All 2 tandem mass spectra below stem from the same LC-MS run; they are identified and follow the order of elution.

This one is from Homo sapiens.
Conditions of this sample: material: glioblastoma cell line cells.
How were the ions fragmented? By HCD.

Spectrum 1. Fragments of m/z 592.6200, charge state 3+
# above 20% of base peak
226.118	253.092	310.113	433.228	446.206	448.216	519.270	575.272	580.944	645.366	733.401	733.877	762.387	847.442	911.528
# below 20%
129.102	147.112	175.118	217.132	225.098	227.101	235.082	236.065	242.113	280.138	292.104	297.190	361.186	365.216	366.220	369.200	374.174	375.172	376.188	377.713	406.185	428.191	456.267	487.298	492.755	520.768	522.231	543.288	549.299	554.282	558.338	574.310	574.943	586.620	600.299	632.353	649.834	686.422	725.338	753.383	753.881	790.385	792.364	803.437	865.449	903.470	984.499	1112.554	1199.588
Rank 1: DHGPAVSGAHNTIIC(cam)AR - 0.90
Monoisotopic mass: 1774.8533 Da
Cleavages seen: 13 of 16
Stretches of unproven order: P4-A5, G8-A9, C15-A16
Annotation: 253.092: b(2) | 762.387: y(15)^2 | 847.442: y(7) | 733.401: y(6) | 733.877: y(14)^2 | 310.113: b(3) | 226.118: int(GPA) | 519.270: y(4) | 175.118: y(1) | 225.098: a(2) | 632.353: y(5) | 1199.588: y(11) | 984.499: y(8) | 586.620: precursor-H2O^3 | 600.299: y(11)^2 | 235.082: b(2)-H2O | 292.104: b(3)-H2O | 492.755: y(8)^2 | 792.364: b(9) | 406.185: y(3) | 554.282: y(16)^3 | 753.881: y(15)-NH3^2 | 649.834: y(12)^2 | 1112.554: y(10) | 753.383: y(15)-H2O^2 | 522.231: b(11)^2

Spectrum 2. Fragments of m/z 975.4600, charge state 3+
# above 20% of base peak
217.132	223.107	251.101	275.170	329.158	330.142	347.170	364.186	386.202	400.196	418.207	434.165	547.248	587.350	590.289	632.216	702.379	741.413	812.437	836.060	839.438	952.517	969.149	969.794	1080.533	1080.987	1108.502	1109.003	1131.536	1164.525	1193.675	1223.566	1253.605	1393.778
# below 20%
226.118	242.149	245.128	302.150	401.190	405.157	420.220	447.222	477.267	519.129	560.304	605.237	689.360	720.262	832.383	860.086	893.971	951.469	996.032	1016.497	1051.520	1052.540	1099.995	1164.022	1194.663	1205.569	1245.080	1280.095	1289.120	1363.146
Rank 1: QAFAPFC(cam)AEDYTESLLQLHDAEIVR at M+1 - 0.90
Monoisotopic mass: 2922.3858 Da
Cleavages seen: 13 of 24
Stretches of unproven order: Q1-F3, P5-F6, A8-E9, T12-E13, S14-L15, L16-Q17, A21-R25
Annotation: 347.170: b(3) | 1253.605: y(21)^2 | 839.438: y(7) | 330.142: b(3)-NH3 | 952.517: y(8) | 400.196: b(4)-H2O | 702.379: y(6) | 587.350: y(5) | 1131.536: y(19)^2 | 329.158: b(3)-H2O | 217.132: int(PF-CO) | 1193.675: y(10) | 418.207: b(4) | 812.437: y(14)^2 | 1393.778: y(12) | 720.262: int(PFC(cam)AED) | 951.469: y(16)^2 | 893.971: y(15)^2 | 1289.120: y(22)^2 | 1245.080: y(21)-NH3^2 | 1280.095: y(22)-H2O^2 | 1051.520: y(18)^2 | 245.128: int(PF) | 405.157: int(PFC(cam)) | 420.220: y(7)^2 | 605.237: int(PFC(cam)AE) | 242.149: int(LQ)